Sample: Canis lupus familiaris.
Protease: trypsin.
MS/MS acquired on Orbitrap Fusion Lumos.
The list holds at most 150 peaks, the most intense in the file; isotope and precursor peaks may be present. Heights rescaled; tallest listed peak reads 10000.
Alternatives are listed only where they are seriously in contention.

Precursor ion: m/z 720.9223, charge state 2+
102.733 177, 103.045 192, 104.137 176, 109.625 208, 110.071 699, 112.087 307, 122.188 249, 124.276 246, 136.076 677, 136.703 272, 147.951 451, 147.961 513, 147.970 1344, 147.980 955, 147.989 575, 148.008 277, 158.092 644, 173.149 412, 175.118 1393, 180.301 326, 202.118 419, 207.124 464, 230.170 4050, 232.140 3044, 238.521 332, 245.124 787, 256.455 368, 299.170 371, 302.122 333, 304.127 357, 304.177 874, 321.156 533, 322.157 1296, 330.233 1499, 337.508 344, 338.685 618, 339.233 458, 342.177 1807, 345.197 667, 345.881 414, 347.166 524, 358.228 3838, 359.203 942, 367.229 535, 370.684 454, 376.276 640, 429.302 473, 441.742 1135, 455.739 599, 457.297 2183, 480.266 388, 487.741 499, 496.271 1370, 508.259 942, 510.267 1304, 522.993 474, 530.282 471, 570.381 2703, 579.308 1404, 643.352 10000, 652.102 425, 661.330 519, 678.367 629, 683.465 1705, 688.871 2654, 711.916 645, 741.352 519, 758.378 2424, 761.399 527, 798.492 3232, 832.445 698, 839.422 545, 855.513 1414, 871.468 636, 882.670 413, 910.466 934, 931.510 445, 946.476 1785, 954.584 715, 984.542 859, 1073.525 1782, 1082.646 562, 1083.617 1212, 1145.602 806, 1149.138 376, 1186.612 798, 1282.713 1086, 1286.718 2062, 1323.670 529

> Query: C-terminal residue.
R = arginine.

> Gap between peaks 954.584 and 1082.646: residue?
The difference is 128.062, which corresponds to glutamine (Q), residue mass 128.059.

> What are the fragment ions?
* 175.118 = y1
* 359.203 = y3
* 643.352 = y6
* 758.378 = y7
* 871.468 = y8
* 984.542 = y9
* 1083.617 = y10
* 358.228 = b1
* 457.297 = b2
* 570.381 = b3
* 683.465 = b4
* 798.492 = b5
* 855.513 = b6
* 954.584 = b7
* 1082.646 = b8
* 158.092 = y1-NH3
* 245.124 = y2-NH3
* 342.177 = y3-NH3
* 741.352 = y7-NH3
* 370.684 = y7-H2O++
* 330.233 = a1
* 429.302 = a2
* 711.916 = precursor-H2O++
* 112.087 = R-NH3 immonium
* 230.170 = cleaved tag

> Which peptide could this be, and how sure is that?
1. (tmt)-QVLLN(deam)GVQPSR (prob. 0.99)

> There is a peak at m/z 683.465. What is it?
m/z 683.465 is assigned as b4, that is, the first 4 residues (QVLL), charge 1+.

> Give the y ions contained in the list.
y1, y3, y6, y7, y8, y9 and y10.

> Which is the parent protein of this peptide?
Complement C3 (C3, Q2UVX4, Bos taurus), residues 304 to 314.

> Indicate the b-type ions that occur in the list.
b1, b2, b3, b4, b5, b6, b7 and b8.